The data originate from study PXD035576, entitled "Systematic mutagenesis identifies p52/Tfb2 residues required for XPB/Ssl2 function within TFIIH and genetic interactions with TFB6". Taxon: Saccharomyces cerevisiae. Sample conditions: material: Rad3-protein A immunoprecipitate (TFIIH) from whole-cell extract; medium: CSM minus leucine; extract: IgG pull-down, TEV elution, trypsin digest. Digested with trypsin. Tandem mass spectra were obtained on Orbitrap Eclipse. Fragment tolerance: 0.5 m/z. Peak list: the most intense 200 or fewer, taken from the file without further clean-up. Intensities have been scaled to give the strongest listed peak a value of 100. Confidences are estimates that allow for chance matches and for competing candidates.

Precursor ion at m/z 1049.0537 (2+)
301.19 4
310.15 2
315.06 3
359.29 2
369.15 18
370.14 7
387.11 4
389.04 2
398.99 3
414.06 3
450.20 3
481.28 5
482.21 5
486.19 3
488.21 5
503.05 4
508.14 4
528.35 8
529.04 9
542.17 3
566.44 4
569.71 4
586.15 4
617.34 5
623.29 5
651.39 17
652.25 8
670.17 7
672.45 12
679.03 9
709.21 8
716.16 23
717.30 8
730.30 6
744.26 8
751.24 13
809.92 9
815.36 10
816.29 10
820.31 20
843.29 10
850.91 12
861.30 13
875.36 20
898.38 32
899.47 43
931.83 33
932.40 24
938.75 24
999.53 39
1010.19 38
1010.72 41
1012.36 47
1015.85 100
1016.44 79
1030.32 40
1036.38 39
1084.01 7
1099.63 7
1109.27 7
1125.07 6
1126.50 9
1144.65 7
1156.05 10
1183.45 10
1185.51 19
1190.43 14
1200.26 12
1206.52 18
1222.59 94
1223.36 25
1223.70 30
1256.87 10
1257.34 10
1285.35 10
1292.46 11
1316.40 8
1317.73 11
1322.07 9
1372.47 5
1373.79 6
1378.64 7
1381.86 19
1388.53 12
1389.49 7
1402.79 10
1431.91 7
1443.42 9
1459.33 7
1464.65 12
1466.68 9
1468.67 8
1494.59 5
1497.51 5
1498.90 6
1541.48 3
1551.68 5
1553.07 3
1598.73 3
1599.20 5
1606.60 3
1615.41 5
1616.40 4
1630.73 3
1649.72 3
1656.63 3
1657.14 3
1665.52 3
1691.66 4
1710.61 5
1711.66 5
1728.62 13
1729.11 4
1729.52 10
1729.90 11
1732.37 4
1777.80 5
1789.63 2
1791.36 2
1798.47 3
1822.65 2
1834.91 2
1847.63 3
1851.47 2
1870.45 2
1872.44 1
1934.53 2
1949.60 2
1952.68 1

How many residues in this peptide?
Its length is 19 residues.

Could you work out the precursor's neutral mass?
A neutral mass of 2096.093 Da follows from (m/z − 1.00728) × 2.

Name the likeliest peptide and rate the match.
SFPVDSELPPNVSVFIPPR, fairly high

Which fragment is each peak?
y3 = 369.15; y4 = 482.21; b5-H2O = 528.35; b7-H2O = 744.26; y7 = 815.36; b8 = 875.36; y17++ = 931.83; b11 = 1183.45; y11 = 1222.59; y12-H2O = 1317.73; y13 = 1464.65; b14 = 1468.67; y14 = 1551.68; b15-NH3 = 1598.73; y15-NH3 = 1649.72; b16 = 1728.62

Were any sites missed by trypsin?
Missed cleavages: none.

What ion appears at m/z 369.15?
At m/z 369.15: y3, corresponding to the last 3 residues (PPR), charge 1+.

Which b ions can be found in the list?
b8, b11, b14 and b16.

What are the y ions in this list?
y3, y4, y7, y11, y13, y14 and y17.